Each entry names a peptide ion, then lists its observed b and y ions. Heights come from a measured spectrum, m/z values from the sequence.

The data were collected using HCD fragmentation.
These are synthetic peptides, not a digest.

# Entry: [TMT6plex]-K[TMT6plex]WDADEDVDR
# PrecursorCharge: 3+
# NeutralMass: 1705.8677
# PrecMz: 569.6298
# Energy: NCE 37
175.119 (90) y1
290.146 (4) y2
294.218 (14) b1++
387.257 (6) b2++
389.214 (54) y3
444.771 (82) b3++
480.289 (6) b4++
504.241 (9) y4
537.803 (53) b5++
587.428 (3) b1
602.324 (16) b6++
633.284 (26) y5
659.838 (100) b7++
709.372 (7) b8++
748.311 (5) y6
766.885 (36) b9++
819.348 (27) y7
934.375 (6) y8
1120.454 (8) y9
//

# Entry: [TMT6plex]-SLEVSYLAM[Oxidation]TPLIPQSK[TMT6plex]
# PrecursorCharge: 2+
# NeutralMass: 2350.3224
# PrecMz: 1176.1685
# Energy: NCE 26
317.202 (2) b1
376.276 (5) y1
430.286 (3) b2
463.308 (6) y2
559.329 (10) b3
658.397 (13) b4
688.419 (100) y4
745.429 (9) b5
801.503 (6) y5
908.493 (12) b6
1011.640 (30) y7
1021.577 (22) b7
1092.614 (18) b8
1239.649 (10) b9
1259.723 (5) y9
1330.760 (8) y10
1340.697 (17) b10
1443.844 (4) y11
1550.834 (5) b12
1606.908 (1) y12
1663.918 (18) b13
1693.940 (3) y13
//

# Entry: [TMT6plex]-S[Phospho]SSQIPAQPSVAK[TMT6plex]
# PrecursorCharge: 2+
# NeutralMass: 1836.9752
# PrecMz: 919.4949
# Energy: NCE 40
376.276 (53) y1
397.169 (13) b1
447.313 (50) y2
484.201 (2) b2
546.381 (16) y3
633.413 (11) y4
699.291 (12) b4
730.466 (100) y5
812.375 (11) b5
858.525 (7) y6
929.562 (4) y7
1026.615 (44) y8
1139.699 (4) y9
//

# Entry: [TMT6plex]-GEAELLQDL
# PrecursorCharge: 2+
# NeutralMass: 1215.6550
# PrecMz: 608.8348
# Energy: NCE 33
132.102 (12) y1
247.129 (14) y2
375.187 (6) y3
416.234 (3) b2
487.271 (5) b3
488.271 (2) y4
616.314 (59) b4
729.398 (100) b5
730.398 (23) y6
842.482 (41) b6
970.541 (10) b7
1085.568 (4) b8
//

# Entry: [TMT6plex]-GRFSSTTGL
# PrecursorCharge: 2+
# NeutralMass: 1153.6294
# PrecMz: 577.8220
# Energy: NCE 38
132.102 (57) y1
189.123 (100) y2
290.171 (33) y3
339.200 (14) b4++
382.716 (17) b5++
391.219 (5) y4
433.240 (34) b6++
434.730 (1) y8++
478.251 (2) y5
483.764 (48) b7++
512.275 (78) b8++
590.361 (2) b3
677.393 (3) b4
764.425 (4) b5
865.473 (7) b6
966.521 (5) b7
1023.542 (7) b8
//

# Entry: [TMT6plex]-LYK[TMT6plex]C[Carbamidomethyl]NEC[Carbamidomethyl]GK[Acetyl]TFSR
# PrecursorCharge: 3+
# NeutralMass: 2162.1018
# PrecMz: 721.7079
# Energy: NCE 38
175.119 (100) y1
262.151 (24) y2
343.254 (95) b1
409.219 (23) y3
432.291 (27) b3++
449.216 (1) y7++
506.318 (33) b2
510.267 (25) y4
512.307 (17) b4++
569.328 (32) b5++
633.849 (38) b6++
680.373 (7) y5
713.865 (28) b7++
737.394 (27) y6
742.376 (26) b8++
827.428 (37) b9++
829.403 (15) y11++
863.576 (3) b3
877.952 (18) b10++
897.425 (35) y7
910.935 (38) y12++
951.486 (6) b11++
995.002 (29) b12++
1026.467 (12) y8
1137.649 (2) b5
1140.510 (12) y9
1266.692 (2) b6
1300.541 (14) y10
//

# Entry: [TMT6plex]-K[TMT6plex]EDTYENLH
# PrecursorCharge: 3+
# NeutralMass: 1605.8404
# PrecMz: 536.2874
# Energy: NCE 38
156.077 (100) y1
269.161 (8) y2
294.218 (2) b1++
358.739 (4) b2++
383.204 (2) y3
416.252 (40) b3++
466.776 (16) b4++
548.308 (22) b5++
587.428 (1) b1
612.829 (63) b6++
669.851 (82) b7++
726.393 (7) b8++
831.498 (2) b3
932.545 (1) b4
1095.609 (1) b5
1224.651 (2) b6
1338.694 (2) b7
//

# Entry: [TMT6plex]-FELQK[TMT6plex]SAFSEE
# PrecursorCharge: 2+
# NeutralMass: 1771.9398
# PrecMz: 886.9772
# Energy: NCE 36
148.060 (11) y1
277.103 (4) y2
364.135 (4) y3
377.239 (43) b1
506.281 (81) b2
552.845 (44) b5++
596.361 (67) b6++
619.365 (36) b3
631.879 (100) b7++
705.413 (83) b8++
747.424 (43) b4
748.929 (49) b9++
813.451 (48) b10++
1026.531 (18) y7
1154.589 (9) y8
1191.714 (5) b6
1267.673 (14) y9
1396.716 (10) y10
//

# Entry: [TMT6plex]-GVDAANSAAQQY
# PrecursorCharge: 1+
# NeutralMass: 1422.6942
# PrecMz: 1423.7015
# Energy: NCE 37
182.081 (1) y1
287.192 (15) b1
310.140 (1) y2
386.260 (12) b2
501.287 (100) b3
572.324 (38) b4
643.361 (32) b5
757.404 (41) b6
844.436 (41) b7
915.473 (29) b8
986.510 (18) b9
1114.569 (8) b10
1242.628 (2) b11
//

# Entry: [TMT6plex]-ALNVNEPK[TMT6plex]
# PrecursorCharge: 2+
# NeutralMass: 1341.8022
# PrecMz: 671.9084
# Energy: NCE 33
301.207 (33) b1
376.276 (7) y1
414.291 (25) b2
473.328 (100) y2
528.334 (25) b3
602.371 (9) y3
627.403 (22) b4
716.414 (26) y4
741.446 (15) b5
815.482 (11) y5
870.488 (40) b6
929.525 (14) y6
967.541 (1) b7
1042.609 (11) y7
//

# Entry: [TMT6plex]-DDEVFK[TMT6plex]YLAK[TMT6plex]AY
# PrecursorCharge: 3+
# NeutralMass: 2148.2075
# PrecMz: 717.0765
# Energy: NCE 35
345.197 (43) b1
460.224 (100) b2
589.267 (54) b3
596.834 (78) b6++
610.376 (40) y3
657.913 (31) y7++
678.366 (65) b7++
681.413 (82) y4
731.447 (48) y8++
734.908 (75) b8++
770.427 (40) b9++
780.981 (35) y9++
794.497 (38) y5
835.404 (20) b5
845.503 (71) y10++
903.016 (32) y11++
957.561 (41) y6
//

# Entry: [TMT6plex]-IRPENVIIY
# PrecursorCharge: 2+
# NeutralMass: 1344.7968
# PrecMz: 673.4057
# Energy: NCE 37
182.081 (10) y1
295.165 (12) y2
343.254 (3) b1
363.229 (13) b4++
420.250 (58) b5++
469.785 (100) b6++
499.355 (7) b2
526.327 (99) b7++
582.869 (21) b8++
725.451 (6) b4
839.494 (32) b5
938.562 (66) b6
1003.557 (2) y8
1051.646 (46) b7
1164.730 (3) b8
//